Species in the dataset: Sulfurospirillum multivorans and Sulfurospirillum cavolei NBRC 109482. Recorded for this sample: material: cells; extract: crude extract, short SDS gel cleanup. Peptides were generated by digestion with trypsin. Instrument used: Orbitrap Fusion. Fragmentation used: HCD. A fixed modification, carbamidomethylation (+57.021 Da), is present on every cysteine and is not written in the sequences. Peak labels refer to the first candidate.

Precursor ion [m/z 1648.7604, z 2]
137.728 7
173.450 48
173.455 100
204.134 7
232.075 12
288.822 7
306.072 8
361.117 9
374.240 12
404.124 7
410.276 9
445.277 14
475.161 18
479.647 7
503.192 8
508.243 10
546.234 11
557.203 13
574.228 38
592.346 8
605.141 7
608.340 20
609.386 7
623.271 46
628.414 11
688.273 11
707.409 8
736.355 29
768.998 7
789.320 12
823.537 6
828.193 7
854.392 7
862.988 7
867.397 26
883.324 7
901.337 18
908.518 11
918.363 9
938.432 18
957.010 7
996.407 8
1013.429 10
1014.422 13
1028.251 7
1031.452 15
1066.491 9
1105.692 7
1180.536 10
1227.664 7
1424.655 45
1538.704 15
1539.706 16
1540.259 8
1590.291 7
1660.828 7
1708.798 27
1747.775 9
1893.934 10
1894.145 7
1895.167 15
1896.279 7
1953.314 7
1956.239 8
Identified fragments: 508.243 -> y4 | 623.271 -> y5 +D | 736.355 -> y6 +I | 867.397 -> y7 +M | 938.432 -> y8 +A | 1066.491 -> y9 +Q | 1180.536 -> y10 +N | 1424.655 -> y12 +PF | 1538.704 -> y13 +N | 1708.798 -> y15 +GL | 232.075 -> b2 +AC | 361.117 -> b3 +E | 475.161 -> b4 +N | 574.228 -> b5 +V | 688.273 -> b6 +N | 789.320 -> b7 +T | 918.363 -> b8 +E | 1031.452 -> b9 +I | 557.203 -> b5-NH3 | 901.337 -> b8-NH3 | 1013.429 -> b9-H2O | 1014.422 -> b9-NH3 | 546.234 -> a5 | 404.124 -> CEN internal | 503.192 -> CENV internal | 1539.706 -> y13 M+1
Leading candidate: ACENVNTEISDELIGLNPFNQAMIDETMK 99%
Modifications: only the fixed ones
Chemical formula: C138H222N36O51S3
Error: +0.5 ppm
Share of listed intensity explained: 50%
Cleavages seen: 18 of 28
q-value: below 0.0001
From protein: Enolase (eno, A0AA86ARF9)
Residues: 66-94
Precursor neutral mass: 3295.506 Da
Order not shown by the fragments: A1-C2, S10-I14, G15-L16, P18-F19, E26-K29